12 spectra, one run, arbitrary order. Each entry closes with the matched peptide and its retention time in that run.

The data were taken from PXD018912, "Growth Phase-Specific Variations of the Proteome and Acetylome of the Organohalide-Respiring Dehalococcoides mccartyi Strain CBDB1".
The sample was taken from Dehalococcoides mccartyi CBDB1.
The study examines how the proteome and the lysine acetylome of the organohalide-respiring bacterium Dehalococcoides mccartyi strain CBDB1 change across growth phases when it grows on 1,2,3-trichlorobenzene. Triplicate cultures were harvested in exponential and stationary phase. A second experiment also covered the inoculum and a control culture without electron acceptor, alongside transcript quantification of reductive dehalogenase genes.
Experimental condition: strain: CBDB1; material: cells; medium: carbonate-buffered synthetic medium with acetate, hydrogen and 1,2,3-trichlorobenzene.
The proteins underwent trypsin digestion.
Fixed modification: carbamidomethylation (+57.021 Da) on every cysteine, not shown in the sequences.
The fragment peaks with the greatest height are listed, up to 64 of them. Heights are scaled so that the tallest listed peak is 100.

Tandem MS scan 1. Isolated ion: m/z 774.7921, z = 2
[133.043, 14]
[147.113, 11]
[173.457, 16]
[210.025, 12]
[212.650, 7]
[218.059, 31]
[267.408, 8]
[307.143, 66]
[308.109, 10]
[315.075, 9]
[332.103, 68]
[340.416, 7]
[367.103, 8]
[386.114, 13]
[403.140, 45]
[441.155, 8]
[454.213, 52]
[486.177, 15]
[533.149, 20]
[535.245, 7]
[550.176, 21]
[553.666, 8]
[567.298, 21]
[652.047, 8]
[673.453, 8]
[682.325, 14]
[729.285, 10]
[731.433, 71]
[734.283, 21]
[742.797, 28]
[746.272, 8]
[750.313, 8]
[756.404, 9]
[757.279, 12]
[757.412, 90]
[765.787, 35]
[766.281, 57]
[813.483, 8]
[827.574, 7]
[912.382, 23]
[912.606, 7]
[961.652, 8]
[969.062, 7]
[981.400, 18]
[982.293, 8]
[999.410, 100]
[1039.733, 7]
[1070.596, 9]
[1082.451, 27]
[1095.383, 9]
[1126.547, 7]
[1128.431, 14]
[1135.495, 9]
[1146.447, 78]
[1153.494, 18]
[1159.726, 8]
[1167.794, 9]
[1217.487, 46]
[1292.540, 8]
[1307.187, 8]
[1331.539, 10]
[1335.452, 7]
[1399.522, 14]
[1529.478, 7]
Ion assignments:
y1	147.113
y2	307.143
y3	454.213
y4	567.298
y5	682.325
y7	912.382
y8	999.410
y9	1146.447
y10	1217.487
y11	1331.539
b2	218.059
b3	332.103
b4	403.140
b5	550.176
b9	982.293
b10	1095.383
y8-H2O	981.400
y9-CH4SO	1082.451
y9-H2O	1128.431
b3-NH3	315.075
b4-NH3	386.114
b5-CH4SO	486.177
b5-NH3	533.149
a1	133.043
precursor-CH4SO²⁺	742.797
precursor-H2O²⁺	765.787
precursor-NH3²⁺	766.281
internal-FC	308.109
Putative peptide: CGNAM(+15.99)SDDDLFCK
How sure: near certain, 99%
Elution time: 42.4 minutes

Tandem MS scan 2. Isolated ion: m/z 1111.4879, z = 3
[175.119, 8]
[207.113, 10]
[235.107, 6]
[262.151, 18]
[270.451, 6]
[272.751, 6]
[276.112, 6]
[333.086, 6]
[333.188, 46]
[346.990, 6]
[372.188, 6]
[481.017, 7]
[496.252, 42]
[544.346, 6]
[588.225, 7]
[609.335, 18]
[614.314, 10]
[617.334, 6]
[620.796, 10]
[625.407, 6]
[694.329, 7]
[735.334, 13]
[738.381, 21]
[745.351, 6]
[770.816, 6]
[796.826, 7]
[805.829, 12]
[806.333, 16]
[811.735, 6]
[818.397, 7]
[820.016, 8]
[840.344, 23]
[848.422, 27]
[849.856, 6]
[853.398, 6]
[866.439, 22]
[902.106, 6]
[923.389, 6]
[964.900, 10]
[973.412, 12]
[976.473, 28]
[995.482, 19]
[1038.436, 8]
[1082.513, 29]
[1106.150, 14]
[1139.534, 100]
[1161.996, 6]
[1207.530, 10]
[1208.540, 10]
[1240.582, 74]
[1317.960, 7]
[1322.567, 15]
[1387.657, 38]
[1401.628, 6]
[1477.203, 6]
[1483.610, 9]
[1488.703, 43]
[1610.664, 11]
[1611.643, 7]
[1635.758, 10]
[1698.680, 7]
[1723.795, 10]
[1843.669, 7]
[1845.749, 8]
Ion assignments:
y1	175.119
y2	262.151
y3	333.188
y4	496.252
y5	609.335
y6	738.381
y7	866.439
y8	995.482
y9	1082.513
y10	1139.534
y11	1240.582
y11²⁺	620.796
y12	1387.657
y12²⁺	694.329
y13	1488.703
y14	1635.758
y14²⁺	818.397
b2	235.107
b6	735.334
b7	848.422
b8	976.473
b10	1207.530
b11	1322.567
b14	1610.664
b14²⁺	805.829
b17²⁺	973.412
y15-NH3²⁺	853.398
b14-H2O²⁺	796.826
b15-H2O²⁺	840.344
b17-NH3²⁺	964.900
b18-NH3²⁺	1038.436
a2	207.113
internal-DCG	333.086
internal-QDK	372.188
b14²⁺ isotope	806.333
b10 isotope	1208.540
Putative peptide: AYQDKEIQCADCGASFTFTGSEQELYASR
How sure: near certain, 99%
Elution time: 76.0 minutes

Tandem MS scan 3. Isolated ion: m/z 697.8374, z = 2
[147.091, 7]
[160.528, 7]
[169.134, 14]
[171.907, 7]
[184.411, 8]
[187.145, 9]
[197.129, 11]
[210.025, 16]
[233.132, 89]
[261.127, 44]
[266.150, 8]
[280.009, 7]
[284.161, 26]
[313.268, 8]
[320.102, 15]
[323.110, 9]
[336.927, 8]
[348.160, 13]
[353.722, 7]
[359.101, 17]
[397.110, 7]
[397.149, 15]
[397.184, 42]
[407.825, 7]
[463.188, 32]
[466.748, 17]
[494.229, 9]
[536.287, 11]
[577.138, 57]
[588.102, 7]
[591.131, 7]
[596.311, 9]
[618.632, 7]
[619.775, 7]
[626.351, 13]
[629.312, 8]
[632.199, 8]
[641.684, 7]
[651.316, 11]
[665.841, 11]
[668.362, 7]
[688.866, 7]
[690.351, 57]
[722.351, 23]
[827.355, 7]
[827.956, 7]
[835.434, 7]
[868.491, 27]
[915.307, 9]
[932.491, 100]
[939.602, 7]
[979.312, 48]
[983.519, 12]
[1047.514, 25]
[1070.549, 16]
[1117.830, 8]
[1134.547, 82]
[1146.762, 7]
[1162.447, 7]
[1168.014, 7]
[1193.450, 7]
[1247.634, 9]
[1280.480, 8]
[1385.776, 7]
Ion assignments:
y4	536.287
y5	651.316
y6	722.351
y7	835.434
y8	932.491
y8²⁺	466.748
y9	1047.514
y10	1134.547
y11	1247.634
b2	261.127
b3	348.160
b4	463.188
y8-CH4SO	868.491
y9-CH4SO	983.519
y10-CH4SO	1070.549
b2-CH4SO	197.129
b3-CH4SO	284.161
a2	233.132
precursor-CH4SO²⁺	665.841
Putative peptide: M(+15.99)ISDPIADM(+15.99)LTR
How sure: near certain, 99%
Elution time: 61.2 minutes

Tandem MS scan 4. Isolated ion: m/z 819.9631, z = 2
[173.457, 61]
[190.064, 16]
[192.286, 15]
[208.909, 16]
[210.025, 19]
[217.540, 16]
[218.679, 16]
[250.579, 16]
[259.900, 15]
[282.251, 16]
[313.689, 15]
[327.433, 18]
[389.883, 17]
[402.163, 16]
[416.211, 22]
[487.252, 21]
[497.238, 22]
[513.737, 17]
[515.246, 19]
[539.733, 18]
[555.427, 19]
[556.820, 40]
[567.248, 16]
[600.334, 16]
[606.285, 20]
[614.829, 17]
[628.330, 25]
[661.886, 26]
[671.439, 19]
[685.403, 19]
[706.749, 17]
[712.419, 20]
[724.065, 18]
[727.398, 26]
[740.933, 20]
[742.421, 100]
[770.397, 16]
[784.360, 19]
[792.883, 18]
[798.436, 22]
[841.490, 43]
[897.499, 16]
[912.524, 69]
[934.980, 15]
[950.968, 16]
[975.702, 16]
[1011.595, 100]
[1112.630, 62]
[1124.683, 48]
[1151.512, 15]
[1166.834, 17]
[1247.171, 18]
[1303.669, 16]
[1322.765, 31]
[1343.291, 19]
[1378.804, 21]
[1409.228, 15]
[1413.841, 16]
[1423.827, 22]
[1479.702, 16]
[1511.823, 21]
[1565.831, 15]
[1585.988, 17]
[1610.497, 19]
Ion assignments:
y6	685.403
y7	742.421
y8	841.490
y9	912.524
y10	1011.595
y11	1124.683
y14	1423.827
y14²⁺	712.419
b4	402.163
b5	515.246
b6	628.330
b7	727.398
b8	798.436
b9	897.499
b5-H2O	497.238
a5	487.252
a6	600.334
Putative peptide: SQEGLIVAVGPGRLDK
How sure: near certain, 99%
Elution time: 67.0 minutes

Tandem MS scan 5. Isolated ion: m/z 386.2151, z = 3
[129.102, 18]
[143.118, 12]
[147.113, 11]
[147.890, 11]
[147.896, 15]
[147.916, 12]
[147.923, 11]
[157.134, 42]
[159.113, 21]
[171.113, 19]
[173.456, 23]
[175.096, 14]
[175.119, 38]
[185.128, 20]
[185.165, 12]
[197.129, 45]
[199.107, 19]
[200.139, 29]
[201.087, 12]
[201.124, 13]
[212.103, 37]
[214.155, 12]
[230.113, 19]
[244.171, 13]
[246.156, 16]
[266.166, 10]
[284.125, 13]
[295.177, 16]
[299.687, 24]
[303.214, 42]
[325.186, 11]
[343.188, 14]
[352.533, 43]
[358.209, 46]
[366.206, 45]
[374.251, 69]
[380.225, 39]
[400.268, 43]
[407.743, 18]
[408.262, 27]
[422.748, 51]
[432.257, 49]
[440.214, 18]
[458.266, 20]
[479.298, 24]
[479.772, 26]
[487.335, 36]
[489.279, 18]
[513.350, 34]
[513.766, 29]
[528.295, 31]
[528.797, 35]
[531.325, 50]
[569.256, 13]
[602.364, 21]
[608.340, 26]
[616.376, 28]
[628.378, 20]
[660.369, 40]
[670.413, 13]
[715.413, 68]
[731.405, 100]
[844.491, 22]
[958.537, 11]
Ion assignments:
y1	147.113
y2	303.214
y3	374.251
y4	487.335
y4²⁺	244.171
y5	616.376
y6	731.405
y6²⁺	366.206
y7	844.491
y7²⁺	422.748
y8	958.537
y8²⁺	479.772
y9²⁺	528.295
y9³⁺	352.533
b2	199.107
y1-H2O	129.102
y5-H2O²⁺	299.687
a2	171.113
internal-PNL	325.186
internal-PNLD	440.214
internal-PNLDE	569.256
y9²⁺ isotope	528.797
Putative peptide: TPNLDELARK
How sure: near certain, 99%
Elution time: 39.5 minutes

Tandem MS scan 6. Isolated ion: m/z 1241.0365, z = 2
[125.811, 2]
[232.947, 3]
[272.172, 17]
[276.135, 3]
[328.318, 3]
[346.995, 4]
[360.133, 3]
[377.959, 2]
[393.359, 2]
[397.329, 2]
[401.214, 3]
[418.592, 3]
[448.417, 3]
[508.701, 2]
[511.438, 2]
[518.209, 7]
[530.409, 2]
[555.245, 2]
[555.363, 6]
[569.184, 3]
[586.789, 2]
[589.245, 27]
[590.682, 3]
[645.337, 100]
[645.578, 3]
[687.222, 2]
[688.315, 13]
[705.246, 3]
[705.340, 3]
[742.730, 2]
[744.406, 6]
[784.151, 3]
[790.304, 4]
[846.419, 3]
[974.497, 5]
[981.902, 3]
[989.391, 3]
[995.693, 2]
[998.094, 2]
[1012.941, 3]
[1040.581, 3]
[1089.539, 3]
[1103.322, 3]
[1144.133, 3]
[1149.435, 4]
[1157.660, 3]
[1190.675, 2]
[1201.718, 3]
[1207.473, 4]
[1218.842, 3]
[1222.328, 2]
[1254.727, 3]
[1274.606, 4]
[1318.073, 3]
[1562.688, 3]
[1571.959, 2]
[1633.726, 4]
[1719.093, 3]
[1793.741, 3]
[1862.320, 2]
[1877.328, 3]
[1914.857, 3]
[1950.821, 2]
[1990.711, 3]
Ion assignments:
y2	272.172
y3	401.214
y5	645.337
y6	744.406
y8	974.497
y11	1274.606
y13	1562.688
y14	1633.726
b4	518.209
b5	589.245
b6	688.315
b10	1207.473
internal-FQ	276.135
internal-CAQ	360.133
Putative peptide: (-17.03)-QMFQAVCAQCGQDTEVPFEPR
How sure: near certain, 99%
Elution time: 89.7 minutes

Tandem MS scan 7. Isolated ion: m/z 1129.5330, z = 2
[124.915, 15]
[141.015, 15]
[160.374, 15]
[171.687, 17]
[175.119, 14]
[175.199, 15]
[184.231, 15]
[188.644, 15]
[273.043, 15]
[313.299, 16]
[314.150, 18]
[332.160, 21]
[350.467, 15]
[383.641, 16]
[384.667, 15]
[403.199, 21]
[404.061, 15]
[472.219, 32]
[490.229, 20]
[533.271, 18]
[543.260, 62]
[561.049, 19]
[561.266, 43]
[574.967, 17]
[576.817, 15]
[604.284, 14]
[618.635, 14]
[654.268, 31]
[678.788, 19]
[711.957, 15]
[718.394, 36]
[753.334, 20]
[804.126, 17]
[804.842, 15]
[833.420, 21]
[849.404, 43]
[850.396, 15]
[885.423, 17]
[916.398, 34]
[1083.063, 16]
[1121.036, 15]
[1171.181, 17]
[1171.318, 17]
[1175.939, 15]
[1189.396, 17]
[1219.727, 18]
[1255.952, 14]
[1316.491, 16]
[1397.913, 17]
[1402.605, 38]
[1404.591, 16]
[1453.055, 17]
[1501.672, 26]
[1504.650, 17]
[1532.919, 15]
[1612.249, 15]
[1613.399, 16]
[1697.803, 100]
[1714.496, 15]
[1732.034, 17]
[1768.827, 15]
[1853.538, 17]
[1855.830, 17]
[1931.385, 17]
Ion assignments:
y1	175.119
y5	654.268
y6	753.334
y7	916.398
y12	1402.605
y13	1501.672
y15	1697.803
y15²⁺	849.404
y16	1768.827
b3	332.160
b4	403.199
b5	490.229
b6	561.266
b3-H2O	314.150
b5-H2O	472.219
b6-H2O	543.260
a6	533.271
Putative peptide: SPFASAPVVDNGTVYVGCFDR
How sure: near certain, 99%
Elution time: 83.8 minutes

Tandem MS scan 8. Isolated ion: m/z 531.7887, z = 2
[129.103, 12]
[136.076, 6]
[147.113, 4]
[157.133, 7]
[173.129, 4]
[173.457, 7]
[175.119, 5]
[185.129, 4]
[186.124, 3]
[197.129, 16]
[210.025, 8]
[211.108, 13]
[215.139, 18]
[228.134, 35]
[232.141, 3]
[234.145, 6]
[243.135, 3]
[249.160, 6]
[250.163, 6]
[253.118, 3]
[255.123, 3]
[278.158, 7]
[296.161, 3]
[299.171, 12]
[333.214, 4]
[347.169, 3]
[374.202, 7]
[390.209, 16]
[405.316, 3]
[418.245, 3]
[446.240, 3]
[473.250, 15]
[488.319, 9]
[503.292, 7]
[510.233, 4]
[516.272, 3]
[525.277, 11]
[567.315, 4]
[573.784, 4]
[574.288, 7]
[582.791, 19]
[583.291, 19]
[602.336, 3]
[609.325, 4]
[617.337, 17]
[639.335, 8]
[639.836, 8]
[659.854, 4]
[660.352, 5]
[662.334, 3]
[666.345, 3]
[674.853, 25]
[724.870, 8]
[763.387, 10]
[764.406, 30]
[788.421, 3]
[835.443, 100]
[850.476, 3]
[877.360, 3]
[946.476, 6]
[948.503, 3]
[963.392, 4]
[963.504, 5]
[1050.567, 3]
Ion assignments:
y1	175.119
y3	390.209
y4	503.292
y5	617.337
y6	764.406
y7	835.443
y8	963.504
b2	228.134
b3	299.171
b4	446.240
y8-NH3	946.476
y8-H2O²⁺	473.250
b2-NH3	211.108
a4	418.245
internal-QAF	347.169
Putative peptide: VQAFNISQR
How sure: near certain, 99%
Elution time: 39.8 minutes

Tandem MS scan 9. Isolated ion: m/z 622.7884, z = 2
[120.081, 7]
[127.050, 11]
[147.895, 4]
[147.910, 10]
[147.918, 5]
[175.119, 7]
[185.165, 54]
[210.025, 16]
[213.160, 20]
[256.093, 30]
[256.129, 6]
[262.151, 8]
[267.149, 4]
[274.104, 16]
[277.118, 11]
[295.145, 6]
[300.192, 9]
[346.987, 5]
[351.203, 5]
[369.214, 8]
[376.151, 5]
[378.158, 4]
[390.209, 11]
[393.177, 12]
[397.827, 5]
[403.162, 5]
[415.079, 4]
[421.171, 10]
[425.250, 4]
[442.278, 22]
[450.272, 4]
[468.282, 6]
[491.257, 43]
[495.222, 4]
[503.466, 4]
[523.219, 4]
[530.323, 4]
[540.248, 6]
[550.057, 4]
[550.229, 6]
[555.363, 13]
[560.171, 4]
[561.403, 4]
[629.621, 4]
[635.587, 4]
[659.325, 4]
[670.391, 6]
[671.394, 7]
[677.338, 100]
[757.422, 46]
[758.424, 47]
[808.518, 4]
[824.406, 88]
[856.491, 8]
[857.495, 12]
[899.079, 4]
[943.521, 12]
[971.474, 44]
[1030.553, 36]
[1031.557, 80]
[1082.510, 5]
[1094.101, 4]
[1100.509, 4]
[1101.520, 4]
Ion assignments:
y1	175.119
y2	262.151
y3	390.209
y4	491.257
y5	677.338
y6	824.406
y7	971.474
y8	1100.509
b3	274.104
b4	421.171
y5-H2O	659.325
y8-H2O	1082.510
b2-H2O	127.050
b3-H2O	256.093
b4-H2O	403.162
b5-H2O	550.229
a4	393.177
internal-FF-CO	267.149
internal-EF	277.118
internal-FF	295.145
immonium F	120.081
y8 isotope	1101.520
Putative peptide: GSEFFWTQSR
How sure: near certain, 99%
Elution time: 66.6 minutes

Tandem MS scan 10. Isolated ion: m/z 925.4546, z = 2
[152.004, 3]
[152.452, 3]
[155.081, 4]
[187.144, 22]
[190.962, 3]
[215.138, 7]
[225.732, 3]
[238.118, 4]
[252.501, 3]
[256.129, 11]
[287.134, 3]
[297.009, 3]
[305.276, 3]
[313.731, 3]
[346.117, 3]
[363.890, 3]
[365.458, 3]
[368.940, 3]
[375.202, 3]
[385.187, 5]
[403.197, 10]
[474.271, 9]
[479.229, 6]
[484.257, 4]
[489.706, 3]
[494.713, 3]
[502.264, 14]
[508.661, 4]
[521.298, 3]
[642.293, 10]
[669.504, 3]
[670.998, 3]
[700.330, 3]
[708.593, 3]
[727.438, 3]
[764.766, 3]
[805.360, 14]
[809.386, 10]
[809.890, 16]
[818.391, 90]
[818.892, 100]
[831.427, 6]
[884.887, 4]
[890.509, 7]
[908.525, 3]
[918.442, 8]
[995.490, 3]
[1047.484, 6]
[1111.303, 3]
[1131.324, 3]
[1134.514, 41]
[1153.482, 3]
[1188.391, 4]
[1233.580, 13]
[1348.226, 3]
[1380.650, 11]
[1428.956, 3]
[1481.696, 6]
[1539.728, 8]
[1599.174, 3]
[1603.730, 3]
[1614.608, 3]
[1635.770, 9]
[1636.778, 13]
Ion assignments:
y4	479.229
y5	642.293
y6	805.360
y7	918.442
y8	1047.484
y9	1134.514
y10	1233.580
y11	1380.650
y12	1481.696
y14	1635.770
y14²⁺	818.391
b2	215.138
y14-H2O²⁺	809.386
a2	187.144
internal-PG	155.081
internal-PGT-H2O	238.118
internal-PGT	256.129
internal-PGTF	403.197
internal-PGTFV	502.264
y14-H2O²⁺ isotope	809.890
y14²⁺ isotope	818.892
y14 isotope	1636.778
Putative peptide: TLPGTFVSELYYSNMK
How sure: near certain, 99%
Elution time: 88.0 minutes

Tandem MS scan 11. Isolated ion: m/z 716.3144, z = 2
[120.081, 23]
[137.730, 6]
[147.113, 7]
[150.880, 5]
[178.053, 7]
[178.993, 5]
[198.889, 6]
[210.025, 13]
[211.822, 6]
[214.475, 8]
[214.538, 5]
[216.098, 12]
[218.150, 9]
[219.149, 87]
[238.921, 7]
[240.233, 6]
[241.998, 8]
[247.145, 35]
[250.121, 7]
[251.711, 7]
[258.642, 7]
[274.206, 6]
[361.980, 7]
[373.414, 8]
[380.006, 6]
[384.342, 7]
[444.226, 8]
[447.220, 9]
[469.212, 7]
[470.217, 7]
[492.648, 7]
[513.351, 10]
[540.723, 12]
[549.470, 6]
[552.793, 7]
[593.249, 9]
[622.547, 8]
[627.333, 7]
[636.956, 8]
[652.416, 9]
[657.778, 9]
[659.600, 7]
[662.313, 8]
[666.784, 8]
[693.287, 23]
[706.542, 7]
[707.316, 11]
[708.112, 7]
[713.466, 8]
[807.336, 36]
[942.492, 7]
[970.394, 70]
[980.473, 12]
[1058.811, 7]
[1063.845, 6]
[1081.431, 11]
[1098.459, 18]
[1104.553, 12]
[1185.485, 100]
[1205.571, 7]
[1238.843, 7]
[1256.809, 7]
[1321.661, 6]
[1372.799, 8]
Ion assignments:
y1	147.113
y2	218.150
y4	447.220
y6	693.287
y7	807.336
y8	970.394
y9	1098.459
y10	1185.485
y10²⁺	593.249
y11²⁺	666.784
b2	247.145
y9-H2O²⁺	540.723
y11-H2O²⁺	657.778
b4-H2O	444.226
a2	219.149
precursor-H2O²⁺	707.316
internal-SQ	216.098
immonium F	120.081
Putative peptide: VFSQYNDMNDAK
How sure: near certain, 99%
Elution time: 39.8 minutes

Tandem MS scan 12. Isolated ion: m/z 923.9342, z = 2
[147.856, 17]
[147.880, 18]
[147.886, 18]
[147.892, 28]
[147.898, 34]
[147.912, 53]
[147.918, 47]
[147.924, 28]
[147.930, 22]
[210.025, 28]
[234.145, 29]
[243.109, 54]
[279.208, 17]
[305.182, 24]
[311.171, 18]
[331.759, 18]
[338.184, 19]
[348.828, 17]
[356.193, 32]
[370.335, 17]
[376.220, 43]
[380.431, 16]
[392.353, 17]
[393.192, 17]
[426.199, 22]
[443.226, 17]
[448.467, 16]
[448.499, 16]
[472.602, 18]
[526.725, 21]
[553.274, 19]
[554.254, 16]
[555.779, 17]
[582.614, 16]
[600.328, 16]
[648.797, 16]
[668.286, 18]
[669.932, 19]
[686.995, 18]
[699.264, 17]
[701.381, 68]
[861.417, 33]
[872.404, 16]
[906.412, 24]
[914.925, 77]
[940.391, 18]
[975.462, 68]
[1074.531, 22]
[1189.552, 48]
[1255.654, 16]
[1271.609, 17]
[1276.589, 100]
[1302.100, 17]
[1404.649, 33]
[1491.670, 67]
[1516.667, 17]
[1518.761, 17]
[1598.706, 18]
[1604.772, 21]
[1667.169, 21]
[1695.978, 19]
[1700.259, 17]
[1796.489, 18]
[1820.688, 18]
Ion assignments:
y2	234.145
y3	305.182
y4	376.220
y7	701.381
y8	861.417
y9	975.462
y10	1074.531
y11	1189.552
y12	1276.589
y13	1404.649
y14	1491.670
y15	1604.772
b2	243.109
b3	356.193
b4	443.226
b8	872.404
b3-H2O	338.184
b4-NH3	426.199
b5-H2O	553.274
b5-NH3	554.254
precursor-H2O²⁺	914.925
Putative peptide: QNISQSDVNCPDLAASK
How sure: near certain, 99%
Elution time: 42.6 minutes